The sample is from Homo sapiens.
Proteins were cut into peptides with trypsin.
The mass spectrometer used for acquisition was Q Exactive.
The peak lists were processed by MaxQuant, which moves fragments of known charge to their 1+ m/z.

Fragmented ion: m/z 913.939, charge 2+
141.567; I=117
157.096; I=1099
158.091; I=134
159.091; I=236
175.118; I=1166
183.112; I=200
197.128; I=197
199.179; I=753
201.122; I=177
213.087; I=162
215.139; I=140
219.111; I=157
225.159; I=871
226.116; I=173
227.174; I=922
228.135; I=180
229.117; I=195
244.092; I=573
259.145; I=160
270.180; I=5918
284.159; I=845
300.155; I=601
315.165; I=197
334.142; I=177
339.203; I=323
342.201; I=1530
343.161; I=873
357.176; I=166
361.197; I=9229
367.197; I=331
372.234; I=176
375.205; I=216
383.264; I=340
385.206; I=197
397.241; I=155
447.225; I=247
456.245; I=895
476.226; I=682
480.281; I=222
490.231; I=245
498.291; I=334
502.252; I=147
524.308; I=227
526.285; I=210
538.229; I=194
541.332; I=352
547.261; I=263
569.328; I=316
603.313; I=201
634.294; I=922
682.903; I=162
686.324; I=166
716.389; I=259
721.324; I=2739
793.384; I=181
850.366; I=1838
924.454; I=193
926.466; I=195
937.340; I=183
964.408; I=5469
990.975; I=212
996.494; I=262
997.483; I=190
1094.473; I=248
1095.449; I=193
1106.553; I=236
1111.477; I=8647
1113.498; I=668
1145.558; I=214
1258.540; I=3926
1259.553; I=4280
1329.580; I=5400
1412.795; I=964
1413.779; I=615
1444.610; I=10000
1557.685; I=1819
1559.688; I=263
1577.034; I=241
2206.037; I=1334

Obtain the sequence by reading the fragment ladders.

Since the precursor at m/z 913.939 has charge 2+, its neutral mass is 1825.863 Da.

The y ladder begins at 19.018 (water plus a proton) and is read from the C-terminus:
y1 175.118: +156.100 = R
y2 361.197: +186.079 = W
y3 476.226: +115.029 = D
y4 547.261: +71.035 = A
y5 634.294: +87.033 = S
y6 721.324: +87.030 = S
y7 850.366: +129.042 = E
y8 964.408: +114.042 = N
y9 1111.477: +147.069 = F
y10 1258.540: +147.063 = F
y11 1329.580: +71.040 = A
y12 1444.610: +115.030 = D
y13 1557.685: +113.075 = L/I
From: last y ion; to: whole peptide (MH+); difference: 269.19 = tentatively L/I + R, order unknown

b ladder, starting at 1.007 for a proton, read from the N-terminus:
b? 157.096: +156.089 = tentatively R, or G + V, order unknown
b? 270.180: +113.084 = L/I
b? 383.264: +113.084 = L/I
b? 498.291: +115.027 = D
b? 569.328: +71.037 = A
b? 716.389: +147.061 = F
b? 1106.553: +390.164 = an unread stretch

Reading, N- to C-terminus: [156.089]LLDAFFNESSADWR (unresolved stretches are given as masses). L = Leu or Ile.

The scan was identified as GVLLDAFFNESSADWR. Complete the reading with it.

156.089 = GV (calculated 156.090)
Total: 1825.864 Da calculated, 1825.863 Da from the precursor.

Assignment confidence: 0.99
Interpreted peaks: 157.096 (b(2)), 158.091 (y(1)-NH3), 159.091 (imm W), 175.118 (y(1)), 199.179 (LL-CO internal), 201.122 (LD-CO internal), 219.111 (AF internal), 227.174 (LL internal), 229.117 (LD internal), 244.092 (NE internal), 270.180 (b(3)), 300.155 (LDA internal), 334.142 (DAF internal), 342.201 (LLD internal), 361.197 (y(2)), 383.264 (b(4)), 447.225 (LDAF internal), 476.226 (y(3)), 480.281 (b(5)-H2O), 498.291 (b(5)), 538.229 (FFNE internal), 541.332 (a(6)), 547.261 (y(4)), 569.328 (b(6)), 634.294 (y(5)), 716.389 (b(7)), 721.324 (y(6)), 850.366 (y(7)), 964.408 (y(8)), 1106.553 (b(10)), 1111.477 (y(9)), 1258.540 (y(10)), 1259.553 (y(10) isotope), 1329.580 (y(11)), 1444.610 (y(12)), 1557.685 (y(13))